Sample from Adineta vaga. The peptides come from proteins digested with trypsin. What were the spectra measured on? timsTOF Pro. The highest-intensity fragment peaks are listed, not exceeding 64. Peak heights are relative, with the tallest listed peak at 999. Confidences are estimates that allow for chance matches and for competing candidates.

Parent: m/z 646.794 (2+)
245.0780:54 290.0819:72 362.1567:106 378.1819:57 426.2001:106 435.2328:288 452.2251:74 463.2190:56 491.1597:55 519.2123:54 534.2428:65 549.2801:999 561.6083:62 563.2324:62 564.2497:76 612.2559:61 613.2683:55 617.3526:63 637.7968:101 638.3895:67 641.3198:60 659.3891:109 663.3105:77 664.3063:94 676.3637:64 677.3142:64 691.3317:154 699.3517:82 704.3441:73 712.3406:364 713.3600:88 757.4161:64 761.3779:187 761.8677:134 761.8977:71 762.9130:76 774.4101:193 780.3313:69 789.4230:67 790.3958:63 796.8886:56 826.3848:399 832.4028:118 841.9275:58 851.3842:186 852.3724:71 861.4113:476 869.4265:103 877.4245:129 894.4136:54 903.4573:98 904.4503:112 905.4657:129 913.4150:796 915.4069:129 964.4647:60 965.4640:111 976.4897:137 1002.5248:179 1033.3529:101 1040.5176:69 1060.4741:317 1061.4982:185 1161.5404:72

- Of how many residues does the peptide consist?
  10 residues.

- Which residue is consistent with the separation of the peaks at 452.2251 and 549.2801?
  The gap comes to 97.0550. The residue that fits is proline (P), residue mass 97.0528.

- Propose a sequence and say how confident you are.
  MTFSNYPYNR
Match probability: 99%

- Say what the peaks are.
  549.2801: y4, 913.4150: y7, 826.3848: y6, 712.3406: y5, 362.1567: b3-H2O, 452.2251: y3, 1161.5404: y9, 563.2324: b5-H2O